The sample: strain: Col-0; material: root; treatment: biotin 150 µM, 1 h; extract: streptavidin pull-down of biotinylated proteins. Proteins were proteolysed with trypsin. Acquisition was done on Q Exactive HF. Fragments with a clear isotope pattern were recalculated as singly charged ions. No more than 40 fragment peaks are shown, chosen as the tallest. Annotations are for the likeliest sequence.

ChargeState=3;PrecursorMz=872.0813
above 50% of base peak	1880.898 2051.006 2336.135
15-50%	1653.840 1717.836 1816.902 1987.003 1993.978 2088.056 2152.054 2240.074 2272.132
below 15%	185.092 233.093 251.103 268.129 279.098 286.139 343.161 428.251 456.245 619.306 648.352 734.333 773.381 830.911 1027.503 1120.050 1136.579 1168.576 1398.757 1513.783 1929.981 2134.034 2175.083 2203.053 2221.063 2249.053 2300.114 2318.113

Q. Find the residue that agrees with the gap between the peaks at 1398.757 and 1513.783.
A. Gap: 115.026 | Match: aspartate (D) | Residue mass: 115.027

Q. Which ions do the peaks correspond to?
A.
y5 648.352
y11 1398.757
y12 +D 1513.783
y13++ +M(ox) 830.911
y14 +G 1717.836
y15 +Y 1880.898
y16 +I 1993.978
y17 +G 2051.006
y18 +T 2152.054
y19++ +S 1120.050
y20 +P 2336.135
y20++ 1168.576
b2 +YD 279.098
b7 734.333
y14-CH4SO 1653.840
y15-CH4SO 1816.902
y16-CH4SO 1929.981
y17-CH4SO 1987.003
y18-CH4SO 2088.056
y18-H2O 2134.034
y19-CH4SO 2175.083
y19-H2O 2221.063
y20-CH4SO 2272.132
y20-H2O 2318.113
y20-CH4SO++ 1136.579
a2 251.103
PS internal 185.092
PST-H2O internal 268.129
PST internal 286.139
PSTG internal 343.161
PSTGI internal 456.245
PSTGIY internal 619.306

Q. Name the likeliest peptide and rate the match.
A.
#1 YDPSTGIYGM(ox)DFYVVLERPGYR (0.99)